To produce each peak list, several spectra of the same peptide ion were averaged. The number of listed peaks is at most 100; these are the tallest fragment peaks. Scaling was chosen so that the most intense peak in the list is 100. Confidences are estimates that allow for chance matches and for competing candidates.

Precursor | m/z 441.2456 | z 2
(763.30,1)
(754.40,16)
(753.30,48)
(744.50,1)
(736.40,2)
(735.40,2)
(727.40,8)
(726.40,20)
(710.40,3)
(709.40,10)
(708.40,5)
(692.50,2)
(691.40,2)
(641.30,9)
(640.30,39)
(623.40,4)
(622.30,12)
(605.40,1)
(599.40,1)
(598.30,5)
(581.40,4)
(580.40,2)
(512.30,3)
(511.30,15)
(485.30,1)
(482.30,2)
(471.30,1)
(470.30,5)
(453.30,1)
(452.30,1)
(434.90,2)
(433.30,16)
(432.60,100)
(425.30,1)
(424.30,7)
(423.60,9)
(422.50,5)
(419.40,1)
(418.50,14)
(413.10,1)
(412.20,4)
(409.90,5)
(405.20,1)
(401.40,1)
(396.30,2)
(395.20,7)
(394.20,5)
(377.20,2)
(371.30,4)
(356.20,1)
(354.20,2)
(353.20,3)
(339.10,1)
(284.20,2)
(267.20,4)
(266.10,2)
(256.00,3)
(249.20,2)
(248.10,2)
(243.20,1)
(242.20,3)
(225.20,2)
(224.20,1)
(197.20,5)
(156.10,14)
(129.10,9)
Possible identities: {"KIEVQQH": "secure, 99%"}
Modified residues: none
Elemental formula: C38H64N12O12
Explained intensity: 77%
Backbone bonds with an ion: 6 of 6
Order not fixed by the main ion series: none
Interpreted peaks: 156.10 y1+, 225.20 b2-NH3+, 242.20 b2+, 267.20 y2-NH3+, 284.20 y2+, 353.20 b3-H2O+, 371.30 b3+, 394.20 y3-H2O+, 395.20 y3-NH3+, 396.30 y3-NH3+ isotope, 412.20 y3+, 413.10 y3+ isotope, 432.60 prec-H2O++, 470.30 b4+, 471.30 b4+ isotope, 511.30 y4+, 512.30 y4+ isotope, 581.40 b5-NH3+, 598.30 b5+, 599.40 b5+ isotope, 622.30 y5-H2O+, 623.40 y5-H2O+ isotope, 640.30 y5+, 641.30 y5+ isotope, 708.40 b6-H2O+, 709.40 b6-NH3+, 710.40 b6-NH3+ isotope, 726.40 b6+, 727.40 b6+ isotope, 736.40 y6-NH3+, 753.30 y6+, 754.40 y6+ isotope

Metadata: This one is from Schizosaccharomyces pombe. The spectra were recorded with CID fragmentation. Expect fragment mass errors of up to 0.5 m/z.